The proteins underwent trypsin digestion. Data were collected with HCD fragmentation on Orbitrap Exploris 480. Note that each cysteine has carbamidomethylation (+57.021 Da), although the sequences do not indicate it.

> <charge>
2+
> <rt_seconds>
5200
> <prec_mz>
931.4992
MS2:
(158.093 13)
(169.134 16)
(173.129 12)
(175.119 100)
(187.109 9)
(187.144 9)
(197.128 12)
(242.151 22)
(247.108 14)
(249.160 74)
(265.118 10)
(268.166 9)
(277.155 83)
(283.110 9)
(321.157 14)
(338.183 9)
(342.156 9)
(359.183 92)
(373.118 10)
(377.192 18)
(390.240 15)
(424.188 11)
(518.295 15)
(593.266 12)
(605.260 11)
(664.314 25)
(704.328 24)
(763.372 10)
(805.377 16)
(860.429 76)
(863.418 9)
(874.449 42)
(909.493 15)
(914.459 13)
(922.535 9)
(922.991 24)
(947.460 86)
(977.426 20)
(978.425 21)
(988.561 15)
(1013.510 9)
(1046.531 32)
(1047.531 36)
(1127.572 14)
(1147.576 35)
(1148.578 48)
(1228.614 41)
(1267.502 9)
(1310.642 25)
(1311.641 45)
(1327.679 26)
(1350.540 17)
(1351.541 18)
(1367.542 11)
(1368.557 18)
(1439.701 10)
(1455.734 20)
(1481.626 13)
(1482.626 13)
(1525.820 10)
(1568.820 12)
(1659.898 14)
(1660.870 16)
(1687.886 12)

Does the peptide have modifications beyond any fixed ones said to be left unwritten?
No reportable modification.

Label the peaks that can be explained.
175.119 y1; 338.183 y2; 664.314 y4; 874.449 y6; 277.155 b2; 390.240 b3; 518.295 b4; 988.561 b8; 1687.886 b13; 158.093 y1-NH3; 321.157 y2-NH3; 1127.572 y8-NH3; 1228.614 y9-NH3; 1327.679 y10-NH3; 1455.734 y11-NH3; 1568.820 y12-NH3; 249.160 a2; 1659.898 a13; 922.991 prec-NH3++

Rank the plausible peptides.
YLLQVTNRPIYYYR
Estimated probability: 0.99
Competing matches: n/a

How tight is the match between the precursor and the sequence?
Error in ppm: -2.6 (calculated m/z 931.5016).

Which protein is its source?
Carboxylesterase type B domain-containing protein (733006, A0A8R2M7F2), residues 496 to 509; it is shared, with other genes numbering 3.